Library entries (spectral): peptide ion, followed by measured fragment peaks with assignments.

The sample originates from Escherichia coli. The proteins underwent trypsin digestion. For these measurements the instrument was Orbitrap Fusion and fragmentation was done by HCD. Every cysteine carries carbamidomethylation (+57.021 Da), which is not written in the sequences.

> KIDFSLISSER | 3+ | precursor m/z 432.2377
115.050;52  120.081;184 [immonium F]  129.102;112  130.086;53  132.081;72
133.061;35  136.076;88  143.118;51  147.112;110  153.102;35
157.133;28  159.092;63  169.097;56  171.113;62  173.128;37 [int. SL-28]
175.119;209 [y1]  187.086;112  187.107;312  187.144;86  197.164;43
201.123;56 [int. SL]  215.102;42  217.136;43  246.123;250  246.181;83
251.150;66  260.197;70  267.149;36  269.124;30  274.118;138
283.144;48  287.135;33 [y2-17]  304.161;60 [y2]  318.111;39  330.165;39
332.124;33 [int. DFS-18]  346.183;37  350.134;35 [int. DFS]  357.213;36 [b3]  361.207;30
361.244;48  387.166;30  391.193;175 [y3]  445.208;47  459.267;49
460.214;32 [y4-18]  463.218;33 [int. IDFS]  476.272;58  478.225;1000 [y4]  492.248;46
522.292;29  530.306;35  563.284;55  572.350;50  573.301;88 [b5-18]
589.354;233  591.309;349 [b5]  614.292;49  646.354;78  676.401;83 [a6]
678.407;40  686.384;52 [b6-18]  688.391;30  704.395;209 [b6]
Posterior probability: 0.99